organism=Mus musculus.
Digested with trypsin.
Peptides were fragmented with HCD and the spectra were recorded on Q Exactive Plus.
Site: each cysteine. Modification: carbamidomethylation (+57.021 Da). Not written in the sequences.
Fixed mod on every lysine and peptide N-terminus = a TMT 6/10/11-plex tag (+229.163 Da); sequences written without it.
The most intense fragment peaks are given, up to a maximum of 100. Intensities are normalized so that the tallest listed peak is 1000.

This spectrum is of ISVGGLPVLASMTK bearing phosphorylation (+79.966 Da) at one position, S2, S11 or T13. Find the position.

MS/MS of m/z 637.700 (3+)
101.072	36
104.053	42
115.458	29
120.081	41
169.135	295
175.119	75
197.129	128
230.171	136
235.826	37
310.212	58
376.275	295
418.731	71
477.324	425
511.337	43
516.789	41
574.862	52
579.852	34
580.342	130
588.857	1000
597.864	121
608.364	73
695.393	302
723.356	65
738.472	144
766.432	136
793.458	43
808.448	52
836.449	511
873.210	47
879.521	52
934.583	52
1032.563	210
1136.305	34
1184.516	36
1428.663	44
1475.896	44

The modified residue is S2: IS(ph)VGGLPVLASMTK. What is seen for y4 at 695.393, b6 at 836.449 and b8 at 1032.563 fits S2 and does not fit S11. y2 at 477.324, y4 at 695.393 and b6 at 836.449 can be matched with the modification on S2, but not with it on T13.

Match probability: 99%
Peak labels: b6 = 836.449 | y2 = 477.324 | y4 = 695.393 | y1 = 376.275 | int. PV-CO = 169.135 | b8 = 1032.563 | b6-H3PO4 = 738.472 | intact tag = 230.171 | y5 = 766.432 | int. PV = 197.129 | y3 = 608.364 | b5 = 723.356 | int. LPV = 310.212 | b8-H3PO4 = 934.583 | y6 = 879.521 | a6 = 808.448 | b3-H3PO4 = 511.337 | Imm-M = 104.053